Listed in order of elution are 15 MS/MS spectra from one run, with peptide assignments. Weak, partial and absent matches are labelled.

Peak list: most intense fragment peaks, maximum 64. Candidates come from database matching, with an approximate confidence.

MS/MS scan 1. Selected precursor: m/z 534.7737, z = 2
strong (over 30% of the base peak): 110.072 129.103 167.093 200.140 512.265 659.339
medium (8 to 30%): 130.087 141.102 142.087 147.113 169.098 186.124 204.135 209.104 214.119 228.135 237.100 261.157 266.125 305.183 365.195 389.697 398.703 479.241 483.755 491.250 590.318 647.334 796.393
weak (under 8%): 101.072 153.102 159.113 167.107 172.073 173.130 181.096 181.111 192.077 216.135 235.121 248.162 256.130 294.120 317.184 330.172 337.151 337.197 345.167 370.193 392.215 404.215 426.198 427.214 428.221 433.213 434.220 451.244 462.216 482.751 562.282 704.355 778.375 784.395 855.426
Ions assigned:
147.11: y1
204.14: y2
590.32: y5
704.36: y6
228.14: b2
365.20: b3
479.24: b4
389.70: b6++
433.21: b7++
129.10: y1-H2O
130.09: y1-NH3
186.12: y2-H2O
200.14: a2
337.20: a3
451.24: a4
110.07: immonium H
Hits:
1. NLHNE[Carbamidomethyl]ISGK - likely, 70%
Measured neutral mass: 1067.533 Da

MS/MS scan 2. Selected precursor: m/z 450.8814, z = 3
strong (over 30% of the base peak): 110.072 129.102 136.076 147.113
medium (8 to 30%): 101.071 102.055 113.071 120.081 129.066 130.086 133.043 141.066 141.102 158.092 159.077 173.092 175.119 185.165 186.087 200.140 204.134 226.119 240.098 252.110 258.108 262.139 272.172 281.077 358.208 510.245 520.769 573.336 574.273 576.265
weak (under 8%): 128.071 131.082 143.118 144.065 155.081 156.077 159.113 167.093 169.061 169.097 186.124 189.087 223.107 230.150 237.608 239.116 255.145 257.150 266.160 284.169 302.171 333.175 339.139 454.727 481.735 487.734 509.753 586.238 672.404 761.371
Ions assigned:
147.11: y1
262.14: y2
333.18: y3
167.09: y3++
576.27: y5
761.37: y6
454.73: y7++
186.09: b2
129.10: y1-H2O
130.09: y1-NH3
509.75: y8-H2O++
510.25: y8-NH3++
574.27: y9-H2O++
169.06: b2-NH3
158.09: a2
101.07: immonium Q
102.06: immonium E
120.08: immonium F
Hits:
1. NAEQFK[Carbamidomethyl]DQADK - likely, 70%
Measured neutral mass: 1349.622 Da

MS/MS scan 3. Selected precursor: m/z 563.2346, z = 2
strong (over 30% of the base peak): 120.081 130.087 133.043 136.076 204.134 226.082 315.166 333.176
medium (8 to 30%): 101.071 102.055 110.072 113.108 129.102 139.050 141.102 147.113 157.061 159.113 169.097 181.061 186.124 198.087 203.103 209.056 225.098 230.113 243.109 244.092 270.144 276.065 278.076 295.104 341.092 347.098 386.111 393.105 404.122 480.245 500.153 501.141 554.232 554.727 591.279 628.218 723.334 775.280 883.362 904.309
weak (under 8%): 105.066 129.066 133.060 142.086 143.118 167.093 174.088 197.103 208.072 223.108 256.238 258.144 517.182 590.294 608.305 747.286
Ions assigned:
147.11: y1
333.18: y2
480.25: y3
608.31: y4
723.33: y5
883.36: y6
243.11: b2
129.10: y1-H2O
130.09: y1-NH3
315.17: y2-H2O
590.29: y4-H2O
591.28: y4-NH3
225.10: b2-H2O
226.08: b2-NH3
386.11: b3-NH3
500.15: b4-H2O
501.14: b4-NH3
628.22: b5-H2O
775.28: b6-H2O
101.07: a1
554.23: parent-H2O++
554.73: parent-NH3++
244.09: int(DQ)
276.07: int(C[Carbamidomethyl]D)
404.12: int(C[Carbamidomethyl]DQ)
120.08: immonium F
133.04: immonium C(cam)
Hits:
1. QNC[Carbamidomethyl]DQFE[Carbamidomethyl]K - likely, 75%
Measured neutral mass: 1124.455 Da

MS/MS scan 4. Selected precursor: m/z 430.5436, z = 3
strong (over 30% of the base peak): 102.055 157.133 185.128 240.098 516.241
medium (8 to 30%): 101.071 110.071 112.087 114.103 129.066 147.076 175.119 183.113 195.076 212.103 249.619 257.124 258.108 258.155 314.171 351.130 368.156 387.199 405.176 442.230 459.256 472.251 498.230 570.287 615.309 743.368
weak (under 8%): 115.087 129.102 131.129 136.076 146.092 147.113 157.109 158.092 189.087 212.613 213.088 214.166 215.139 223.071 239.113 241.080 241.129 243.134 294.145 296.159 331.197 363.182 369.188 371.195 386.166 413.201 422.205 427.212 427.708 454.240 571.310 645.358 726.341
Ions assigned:
175.12: y1
363.18: y2
185.13: b2
314.17: b3
442.23: b4
570.29: b5
157.11: y1-H2O
158.09: y1-NH3
296.16: b3-H2O
157.13: a2
368.16: int(EQQ-H2O)
371.20: int(LEQ)
386.17: int(EQQ)
101.07: immonium Q
102.06: immonium E
112.09: immonium R-NH3
Hits:
1. ALEQQVEEM[Carbamidomethyl]R - toss-up, 50%
2. ALEQQVEE[Carbamidomethyl]MR - long shot, 10%
3. ALEQQVE[Carbamidomethyl]EMR - long shot, 10%
Measured neutral mass: 1288.609 Da

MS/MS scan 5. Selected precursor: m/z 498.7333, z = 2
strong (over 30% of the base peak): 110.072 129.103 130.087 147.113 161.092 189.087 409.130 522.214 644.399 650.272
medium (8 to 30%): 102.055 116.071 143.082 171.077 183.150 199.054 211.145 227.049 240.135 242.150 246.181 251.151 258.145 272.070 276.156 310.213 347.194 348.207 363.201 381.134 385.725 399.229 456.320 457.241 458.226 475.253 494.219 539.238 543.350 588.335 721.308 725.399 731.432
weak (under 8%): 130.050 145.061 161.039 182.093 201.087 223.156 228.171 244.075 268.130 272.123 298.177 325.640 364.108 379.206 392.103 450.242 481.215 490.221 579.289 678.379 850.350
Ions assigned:
147.11: y1
276.16: y2
347.19: y3
475.25: y4
588.34: y5
725.40: y6
363.20: y6++
272.07: b2
409.13: b3
522.21: b4
650.27: b5
325.64: b5++
721.31: b6
850.35: b7
129.10: y1-H2O
130.09: y1-NH3
258.15: y2-H2O
457.24: y4-H2O
458.23: y4-NH3
392.10: b3-NH3
244.08: a2
381.13: a3
494.22: a4
490.22: parent-NH3++
201.09: int(AE)
223.16: int(HL-CO)
242.15: int(LQ)
251.15: int(HL)
102.06: immonium E
110.07: immonium H
Hits:
1. C[Carbamidomethyl]Q[Ammonia-loss]HLQAEK - very likely, 90%
PTMs: carbamidomethylation on C1 and ammonia loss on Q2
Elemental formula: C41H65N13O14S
Matched intensity: 64%
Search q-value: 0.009
Measured neutral mass: 995.452 Da

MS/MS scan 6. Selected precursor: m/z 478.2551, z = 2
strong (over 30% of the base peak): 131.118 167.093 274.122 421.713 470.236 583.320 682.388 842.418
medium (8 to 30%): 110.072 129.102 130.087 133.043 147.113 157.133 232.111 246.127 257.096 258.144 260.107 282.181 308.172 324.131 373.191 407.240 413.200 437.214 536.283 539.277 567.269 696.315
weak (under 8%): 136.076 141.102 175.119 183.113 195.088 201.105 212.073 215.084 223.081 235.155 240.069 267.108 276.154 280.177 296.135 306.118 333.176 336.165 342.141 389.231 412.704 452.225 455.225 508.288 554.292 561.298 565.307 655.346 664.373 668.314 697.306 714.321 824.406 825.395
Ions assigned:
147.11: y1
276.15: y2
470.24: y3
583.32: y4
682.39: y5
842.42: y6
421.71: y6++
274.12: b2
373.19: b3
129.10: y1-H2O
130.09: y1-NH3
258.14: y2-H2O
452.23: y3-H2O
565.31: y4-H2O
664.37: y5-H2O
824.41: y6-H2O
825.40: y6-NH3
412.70: y6-H2O++
413.20: y6-NH3++
246.13: a2
232.11: int(C[Carbamidomethyl]V-CO)
260.11: int(C[Carbamidomethyl]V)
280.18: int(LH[Carbamidomethyl]-CO)
296.14: int(H[Carbamidomethyl]E-CO)
306.12: int(H[Carbamidomethyl]E-H2O)
308.17: int(LH[Carbamidomethyl])
324.13: int(H[Carbamidomethyl]E)
407.24: int(VLH[Carbamidomethyl])
437.21: int(LH[Carbamidomethyl]E)
536.28: int(VLH[Carbamidomethyl]E)
567.27: int(C[Carbamidomethyl]VLH[Carbamidomethyl])
110.07: immonium H
133.04: immonium C(cam)
Hits:
1. LC[Carbamidomethyl]VLH[Carbamidomethyl]EK - likely, 75%
Measured neutral mass: 954.496 Da

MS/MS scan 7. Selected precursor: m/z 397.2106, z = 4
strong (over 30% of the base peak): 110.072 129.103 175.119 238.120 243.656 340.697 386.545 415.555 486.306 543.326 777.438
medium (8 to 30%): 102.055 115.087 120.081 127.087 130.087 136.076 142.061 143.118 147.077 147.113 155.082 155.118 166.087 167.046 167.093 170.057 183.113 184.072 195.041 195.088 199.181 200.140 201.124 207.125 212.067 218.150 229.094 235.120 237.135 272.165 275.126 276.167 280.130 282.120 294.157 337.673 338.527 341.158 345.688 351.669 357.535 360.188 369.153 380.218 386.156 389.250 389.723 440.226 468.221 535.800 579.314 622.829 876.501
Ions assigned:
175.12: y1
276.17: y2
389.25: y3
486.31: y4
243.66: y4++
543.33: y5
272.17: y5++
340.70: y6++
777.44: y7
876.50: y8
338.53: y9+++
535.80: y10++
357.54: y10+++
579.31: y11++
386.55: y11+++
622.83: y12++
415.56: y12+++
229.09: b2
380.22: y7-H2O++
212.07: b2-NH3
127.09: int(GP-CO)
155.08: int(GP)
167.09: int(GH-CO)
183.11: int(IS-H2O)
195.09: int(GH)
201.12: int(IS)
207.13: int(PH-CO)
235.12: int(PH)
237.14: int(HV)
282.12: int(SGH)
294.16: int(GHV)
369.15: int(SSGH)
110.07: immonium H
Hits:
1. NNISSGHVPHGPLTR - near certain, 99%
PTMs: none
Elemental formula: C67H108N24O21
Matched intensity: 63%
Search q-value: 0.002
Measured neutral mass: 1584.813 Da

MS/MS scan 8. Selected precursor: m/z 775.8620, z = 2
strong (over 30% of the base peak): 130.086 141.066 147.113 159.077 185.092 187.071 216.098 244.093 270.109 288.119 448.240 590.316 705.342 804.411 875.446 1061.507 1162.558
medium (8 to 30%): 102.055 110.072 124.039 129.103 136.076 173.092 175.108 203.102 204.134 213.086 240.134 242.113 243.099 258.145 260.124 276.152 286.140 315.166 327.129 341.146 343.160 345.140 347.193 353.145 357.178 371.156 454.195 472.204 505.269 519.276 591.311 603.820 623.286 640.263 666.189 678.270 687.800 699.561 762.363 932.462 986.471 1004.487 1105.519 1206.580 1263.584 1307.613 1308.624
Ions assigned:
147.11: y1
276.15: y2
347.19: y3
448.24: y4
519.28: y5
590.32: y6
705.34: y7
804.41: y8
875.45: y9
1061.51: y10
1162.56: y11
187.07: b2
288.12: b3
129.10: y1-H2O
130.09: y1-NH3
258.15: y2-H2O
270.11: b3-H2O
371.16: b4-H2O
472.20: b5-H2O
159.08: a2
260.12: a3
173.09: int(AT)
175.11: int(TT-CO)
185.09: int(TT-H2O)
203.10: int(TT)
286.14: int(AVD)
315.17: int(AATA)
357.18: int(E[Carbamidomethyl]AV)
102.06: immonium E
Hits:
1. GETTTE[Carbamidomethyl]AVDAATAEK - likely, 70%
Measured neutral mass: 1549.709 Da

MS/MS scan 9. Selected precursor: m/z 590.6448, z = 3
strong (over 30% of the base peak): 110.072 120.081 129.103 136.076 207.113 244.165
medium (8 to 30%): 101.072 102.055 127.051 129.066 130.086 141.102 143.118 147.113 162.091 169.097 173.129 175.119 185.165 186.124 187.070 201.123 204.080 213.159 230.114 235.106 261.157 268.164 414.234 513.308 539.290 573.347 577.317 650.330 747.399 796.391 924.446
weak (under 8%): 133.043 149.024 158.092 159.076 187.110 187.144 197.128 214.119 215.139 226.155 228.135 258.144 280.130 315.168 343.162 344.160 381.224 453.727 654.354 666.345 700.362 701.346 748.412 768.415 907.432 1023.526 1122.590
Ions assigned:
147.11: y1
244.17: y2
381.22: y3
539.29: y5
796.39: y7
924.45: y8
1023.53: y9
1122.59: y10
654.35: y11++
768.42: y13++
235.11: b2
747.40: b6
129.10: y1-H2O
130.09: y1-NH3
226.16: y2-H2O
650.33: y6-NH3
907.43: y8-NH3
453.73: y8-H2O++
207.11: a2
159.08: int(GT)
228.14: int(VQ)
315.17: int(EK[Carbamidomethyl])
414.23: int(VEK[Carbamidomethyl])
101.07: immonium Q
102.06: immonium E
110.07: immonium H
120.08: immonium F
Hits:
1. SFVEK[Carbamidomethyl]VVQEQGTHPK - toss-up, 60%
2. SFVE[Carbamidomethyl]KVVQEQGTHPK - long shot, 15%
Measured neutral mass: 1768.913 Da

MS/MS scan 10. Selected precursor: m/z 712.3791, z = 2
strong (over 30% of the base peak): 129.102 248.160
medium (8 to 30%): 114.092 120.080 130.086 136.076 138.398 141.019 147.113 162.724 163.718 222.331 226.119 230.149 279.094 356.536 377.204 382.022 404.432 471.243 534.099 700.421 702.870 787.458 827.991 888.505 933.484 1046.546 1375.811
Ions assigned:
147.11: y1
248.16: y2
377.20: y3
700.42: y6
787.46: y7
888.51: y8
933.48: b8
1046.55: b9
129.10: y1-H2O
130.09: y1-NH3
230.15: y2-H2O
226.12: b2-H2O
702.87: parent-H2O++
136.08: immonium Y
Hits:
1. KDYQTSPLLETK via the M+1 peak - near certain, 99%
PTMs: none
Elemental formula: C63H103N15O22
Matched intensity: 67%
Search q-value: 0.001
Measured neutral mass: 1422.744 Da (M+1 peak)

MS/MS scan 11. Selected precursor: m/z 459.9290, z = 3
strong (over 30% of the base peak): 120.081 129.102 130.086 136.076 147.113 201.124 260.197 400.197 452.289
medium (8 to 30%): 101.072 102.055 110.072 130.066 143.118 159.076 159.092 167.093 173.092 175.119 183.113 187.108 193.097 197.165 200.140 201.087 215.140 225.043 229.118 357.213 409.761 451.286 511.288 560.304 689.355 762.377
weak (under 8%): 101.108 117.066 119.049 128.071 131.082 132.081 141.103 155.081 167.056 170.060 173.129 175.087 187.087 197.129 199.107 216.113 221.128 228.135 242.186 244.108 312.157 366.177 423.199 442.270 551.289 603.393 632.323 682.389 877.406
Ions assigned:
147.11: y1
260.20: y2
682.39: y5
511.29: y8++
242.19: b2
357.21: b3
129.10: y1-H2O
130.09: y1-NH3
101.11: a1
423.20: int(H[Carbamidomethyl]LD)
762.38: int(PELH[Carbamidomethyl]LD)
102.06: immonium E
110.07: immonium H
Hits:
1. KLDPELH[Carbamidomethyl]LDIK - toss-up, 60%
2. KLDPELHLD[Carbamidomethyl]IK - long shot, 15%
Measured neutral mass: 1376.765 Da

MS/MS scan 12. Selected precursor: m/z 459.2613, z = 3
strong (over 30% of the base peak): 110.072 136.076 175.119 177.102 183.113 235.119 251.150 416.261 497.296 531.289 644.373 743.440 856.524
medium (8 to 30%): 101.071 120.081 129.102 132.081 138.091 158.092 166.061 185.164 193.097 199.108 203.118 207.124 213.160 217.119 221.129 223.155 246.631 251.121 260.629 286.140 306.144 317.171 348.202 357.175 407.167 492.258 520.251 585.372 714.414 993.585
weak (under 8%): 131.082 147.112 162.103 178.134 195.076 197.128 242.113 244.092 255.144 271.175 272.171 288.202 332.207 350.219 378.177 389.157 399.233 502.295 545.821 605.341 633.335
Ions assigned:
175.12: y1
288.20: y2
416.26: y3
531.29: y4
644.37: y5
743.44: y6
856.52: y7
993.59: y8
497.30: y8++
545.82: y9++
286.14: b2
520.25: b4
260.63: b4++
633.34: b5
317.17: b5++
158.09: y1-NH3
271.18: y2-NH3
399.23: y3-NH3
492.26: a4
605.34: a5
185.16: int(LV-CO)
207.12: int(PH-CO)
213.16: int(LV)
223.16: int(HL-CO)
235.12: int(PH)
244.09: int(DQ)
251.15: int(HL)
348.20: int(PHL)
350.22: int(HLV)
357.18: int(LDQ)
101.07: immonium Q
110.07: immonium H
Hits:
1. [Carbamidomethyl]-LDPHLVLDQLR - likely, 70%
Measured neutral mass: 1374.762 Da

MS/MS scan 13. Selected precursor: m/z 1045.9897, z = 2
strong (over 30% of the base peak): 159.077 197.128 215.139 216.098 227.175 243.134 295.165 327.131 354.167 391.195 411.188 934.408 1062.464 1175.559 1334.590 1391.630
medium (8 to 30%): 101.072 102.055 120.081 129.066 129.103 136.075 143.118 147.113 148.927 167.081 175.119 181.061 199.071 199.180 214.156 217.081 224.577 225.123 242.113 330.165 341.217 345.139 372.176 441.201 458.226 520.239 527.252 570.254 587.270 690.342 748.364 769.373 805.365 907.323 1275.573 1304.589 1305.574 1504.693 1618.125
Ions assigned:
175.12: y1
391.20: y3
690.34: y5
805.37: y6
934.41: y7
1062.46: y8
1175.56: y9
1304.59: y10
1391.63: y11
1504.69: y12
243.13: b2
372.18: b3
587.27: b5
225.12: b2-H2O
354.17: b3-H2O
441.20: b4-H2O
769.37: b7-H2O
102.06: a1
215.14: a2
199.07: int(ES-H2O)
216.10: int(SQ)
217.08: int(ES)
327.13: int(ESQ-H2O)
330.17: int(LES)
345.14: int(ESQ)
458.23: int(LESQ)
101.07: immonium Q
Hits:
1. ELESQISELQEDLE[Carbamidomethyl]SER - toss-up, 50%
2. ELESQISELQED[Carbamidomethyl]LESER - long shot, 10%
Measured neutral mass: 2089.965 Da

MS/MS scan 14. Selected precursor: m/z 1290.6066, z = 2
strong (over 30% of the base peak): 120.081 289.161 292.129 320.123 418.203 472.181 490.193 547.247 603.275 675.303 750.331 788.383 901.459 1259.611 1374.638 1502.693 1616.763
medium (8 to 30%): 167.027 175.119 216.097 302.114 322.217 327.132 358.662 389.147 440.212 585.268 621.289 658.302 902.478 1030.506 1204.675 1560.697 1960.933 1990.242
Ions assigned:
175.12: y1
289.16: y2
418.20: y3
547.25: y4
675.30: y5
788.38: y6
901.46: y7
1030.51: y8
1259.61: y10
1374.64: y11
1502.69: y12
320.12: b2
621.29: b5
750.33: b6
302.11: b2-H2O
389.15: b3-H2O
490.19: b4-H2O
603.28: b5-H2O
292.13: a2
216.10: int(SQ)
120.08: immonium F
Hits:
1. [Carbamidomethyl]-DFSTLESQLQDTQELLQEENR - likely, 70%
Measured neutral mass: 2579.199 Da

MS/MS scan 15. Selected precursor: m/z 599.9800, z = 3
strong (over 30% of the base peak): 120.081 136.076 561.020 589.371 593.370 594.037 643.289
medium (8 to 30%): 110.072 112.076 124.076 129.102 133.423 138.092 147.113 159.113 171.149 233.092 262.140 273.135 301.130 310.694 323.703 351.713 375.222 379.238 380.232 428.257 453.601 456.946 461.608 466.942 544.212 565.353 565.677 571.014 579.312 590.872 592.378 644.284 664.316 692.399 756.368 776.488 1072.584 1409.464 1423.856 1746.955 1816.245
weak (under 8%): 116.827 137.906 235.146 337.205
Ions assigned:
147.11: y1
262.14: y2
375.22: y3
579.31: y5
692.40: y6
301.13: b2
544.21: b5
643.29: b6
756.37: b7
129.10: y1-H2O
273.14: a2
110.07: immonium H
120.08: immonium F
136.08: immonium Y
Hits:
1. HYAGDVIYSVIGFIDK via the M+1 peak - near certain, 99%
PTMs: none
Elemental formula: C85H125N19O24
Matched intensity: 34%
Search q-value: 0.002
Measured neutral mass: 1796.918 Da (M+1 peak)

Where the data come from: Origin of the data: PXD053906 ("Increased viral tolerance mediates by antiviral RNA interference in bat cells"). The sample was taken from Pteropus alecto. Experimental condition: strain: PaKi (bat kidney cell line); material: cell lysate immunoprecipitate; treatment: Sindbis virus (SINV-GFP) infection; dose: MOI 0.5; time: 24 h post infection; extract: J2 anti-dsRNA antibody pull-down. The digest was prepared with trypsin. Tandem mass spectra were obtained on Q Exactive HF by means of HCD fragmentation.